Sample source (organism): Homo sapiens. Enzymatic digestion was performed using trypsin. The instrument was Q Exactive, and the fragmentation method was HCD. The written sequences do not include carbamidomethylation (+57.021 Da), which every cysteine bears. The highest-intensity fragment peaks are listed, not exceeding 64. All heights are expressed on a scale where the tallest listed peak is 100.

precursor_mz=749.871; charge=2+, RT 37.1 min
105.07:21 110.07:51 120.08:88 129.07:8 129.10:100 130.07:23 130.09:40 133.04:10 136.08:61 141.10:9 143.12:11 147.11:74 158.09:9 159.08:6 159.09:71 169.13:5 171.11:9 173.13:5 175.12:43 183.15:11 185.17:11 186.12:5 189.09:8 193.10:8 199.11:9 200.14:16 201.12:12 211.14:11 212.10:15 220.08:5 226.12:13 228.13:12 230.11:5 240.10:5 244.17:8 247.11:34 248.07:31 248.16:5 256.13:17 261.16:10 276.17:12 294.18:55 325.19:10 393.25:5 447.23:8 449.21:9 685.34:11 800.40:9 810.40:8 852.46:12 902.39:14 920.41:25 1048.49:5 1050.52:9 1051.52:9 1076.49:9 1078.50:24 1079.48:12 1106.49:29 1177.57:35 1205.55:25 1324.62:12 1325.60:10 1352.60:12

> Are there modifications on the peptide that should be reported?
Modifications to report: none.

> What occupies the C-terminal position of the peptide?
That is lysine (K).

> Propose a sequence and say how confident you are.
{"EYRPETGSWVFK": "99%"}

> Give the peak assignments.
{"immonium F": 120.08, "y1-H2O": 129.10, "y1-NH3": 130.09, "immonium Y": 136.08, "y1": 147.11, "int(TG)": 159.08, "immonium W": 159.09, "y2-H2O": 276.17, "y2": 294.18, "y3": 393.25, "b3": 449.21, "y11^2": 685.34, "b8-H2O": 902.39, "b8": 920.41, "y9": 1050.52, "y9 13C": 1051.52, "a9": 1078.50, "b9": 1106.49, "b10": 1205.55, "b11": 1352.60}

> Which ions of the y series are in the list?
y1, y2, y3, y9 and y11.

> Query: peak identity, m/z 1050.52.
m/z 1050.52 is labelled y9, which refers to the last 9 residues (PETGSWVFK), charge 1+.

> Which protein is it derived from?
Nuclear pore complex protein Nup98-Nup96 (NUP98, P52948), residues 865 to 876.